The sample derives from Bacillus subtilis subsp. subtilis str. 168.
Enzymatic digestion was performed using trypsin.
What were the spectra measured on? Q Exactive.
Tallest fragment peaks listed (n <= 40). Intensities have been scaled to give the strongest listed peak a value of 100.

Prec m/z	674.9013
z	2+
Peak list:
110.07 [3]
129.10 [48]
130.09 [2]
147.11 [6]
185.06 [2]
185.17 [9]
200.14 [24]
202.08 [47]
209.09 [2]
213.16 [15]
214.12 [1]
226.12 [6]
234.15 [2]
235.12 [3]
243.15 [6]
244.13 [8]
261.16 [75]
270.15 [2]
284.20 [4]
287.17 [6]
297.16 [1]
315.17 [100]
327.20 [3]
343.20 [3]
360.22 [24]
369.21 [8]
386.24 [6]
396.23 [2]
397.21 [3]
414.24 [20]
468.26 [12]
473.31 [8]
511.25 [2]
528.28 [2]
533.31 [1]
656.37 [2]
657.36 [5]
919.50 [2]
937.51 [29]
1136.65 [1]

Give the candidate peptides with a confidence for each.
VLAKPGTITPHSK
Match probability: 99%

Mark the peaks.
129.10 [y1-H2O] | 937.51 [y9] | 213.16 [b2] | 468.26 [y4] | 185.17 [a2] | 147.11 [y1] | 284.20 [b3] | 110.07 [imm H] | 919.50 [y9-H2O] | 130.09 [y1-NH3] | 234.15 [y2] | 1136.65 [y11] | 533.31 [y10²⁺]